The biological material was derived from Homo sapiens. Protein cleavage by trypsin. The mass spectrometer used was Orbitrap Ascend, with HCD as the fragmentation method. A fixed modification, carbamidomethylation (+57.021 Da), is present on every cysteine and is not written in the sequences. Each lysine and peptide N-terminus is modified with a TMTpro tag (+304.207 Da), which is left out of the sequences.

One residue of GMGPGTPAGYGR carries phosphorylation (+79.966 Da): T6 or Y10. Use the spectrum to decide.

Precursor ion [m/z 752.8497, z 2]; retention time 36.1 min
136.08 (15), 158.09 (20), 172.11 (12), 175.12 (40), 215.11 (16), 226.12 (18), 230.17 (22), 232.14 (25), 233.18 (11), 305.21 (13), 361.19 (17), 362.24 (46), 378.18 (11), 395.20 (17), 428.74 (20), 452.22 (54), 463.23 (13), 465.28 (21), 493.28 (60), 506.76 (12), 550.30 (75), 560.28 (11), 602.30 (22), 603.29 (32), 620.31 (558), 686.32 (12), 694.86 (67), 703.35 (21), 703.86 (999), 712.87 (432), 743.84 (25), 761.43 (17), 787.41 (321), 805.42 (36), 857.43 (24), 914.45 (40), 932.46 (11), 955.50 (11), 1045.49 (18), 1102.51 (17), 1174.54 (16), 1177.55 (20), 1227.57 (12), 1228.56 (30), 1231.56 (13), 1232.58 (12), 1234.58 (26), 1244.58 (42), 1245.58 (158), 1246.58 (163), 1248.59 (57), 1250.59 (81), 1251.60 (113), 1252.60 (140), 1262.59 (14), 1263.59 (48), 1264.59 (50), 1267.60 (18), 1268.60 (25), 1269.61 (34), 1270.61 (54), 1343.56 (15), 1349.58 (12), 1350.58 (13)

Compatible with y3 at 395.20, y4 at 452.22 and y6 at 620.31: T6. Not compatible: Y10. The modification lies on T6, hence GMGPGT(ph)PAGYGR.

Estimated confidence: 99%
Explained peaks:
  703.86 precursor-H3PO4²⁺
  620.31 y6
  787.41 b6-H3PO4
  550.30 b3
  493.28 b2
  452.22 y4
  362.24 b1
  914.45 y10-H3PO4
  175.12 y1
  603.29 y6-NH3
  743.84 precursor-H2O²⁺
  232.14 y2
  857.43 y9-H3PO4
  703.35 y7-H3PO4
  465.28 a2
  158.09 y1-NH3
  226.12 internal-PAG
  1045.49 y11-H3PO4
  395.20 y3
  215.11 y2-NH3
  136.08 imm(Y)
  305.21 whole tag
  955.50 b8-H3PO4
  378.18 y3-NH3